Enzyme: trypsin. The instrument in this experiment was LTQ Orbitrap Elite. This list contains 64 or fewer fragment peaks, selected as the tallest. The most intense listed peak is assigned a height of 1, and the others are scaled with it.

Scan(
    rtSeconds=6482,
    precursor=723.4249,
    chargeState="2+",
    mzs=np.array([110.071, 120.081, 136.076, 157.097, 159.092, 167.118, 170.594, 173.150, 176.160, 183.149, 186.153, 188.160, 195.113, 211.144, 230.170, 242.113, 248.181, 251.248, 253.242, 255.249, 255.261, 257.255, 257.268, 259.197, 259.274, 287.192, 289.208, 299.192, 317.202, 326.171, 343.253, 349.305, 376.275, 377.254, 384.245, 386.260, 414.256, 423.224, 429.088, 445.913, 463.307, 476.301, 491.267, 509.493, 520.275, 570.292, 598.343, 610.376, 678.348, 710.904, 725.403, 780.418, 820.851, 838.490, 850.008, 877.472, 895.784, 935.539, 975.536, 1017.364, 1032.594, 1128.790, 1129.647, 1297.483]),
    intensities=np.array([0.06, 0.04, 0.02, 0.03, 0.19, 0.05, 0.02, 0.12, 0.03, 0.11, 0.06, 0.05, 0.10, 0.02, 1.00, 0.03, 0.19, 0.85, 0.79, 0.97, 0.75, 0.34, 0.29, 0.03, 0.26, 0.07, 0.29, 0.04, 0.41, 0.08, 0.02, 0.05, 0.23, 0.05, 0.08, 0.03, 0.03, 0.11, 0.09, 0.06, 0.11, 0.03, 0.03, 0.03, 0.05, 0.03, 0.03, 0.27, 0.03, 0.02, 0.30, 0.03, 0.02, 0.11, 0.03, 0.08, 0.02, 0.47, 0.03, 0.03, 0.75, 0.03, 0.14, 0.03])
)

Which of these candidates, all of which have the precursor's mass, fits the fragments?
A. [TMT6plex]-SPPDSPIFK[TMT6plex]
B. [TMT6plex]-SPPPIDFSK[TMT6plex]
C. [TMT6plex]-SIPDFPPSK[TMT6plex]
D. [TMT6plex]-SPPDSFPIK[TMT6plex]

Choice B, [TMT6plex]-SPPPIDFSK[TMT6plex]. For the b and y ions, the match counts are 6 for A, 10 for B, 4 for C and 6 for D.

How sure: secure, 99%
Assignments:
230.17: whole tag
1032.59: y7
935.54: y6
317.20: b1
725.40: y4
289.21: a1
610.38: y3
376.28: y1
1129.65: y8
423.22: internal-PPID
463.31: y2
838.49: y5
326.17: internal-PID
520.28: internal-PPPID
120.08: immonium F
570.29: internal-PPIDF
414.26: b2
386.26: a2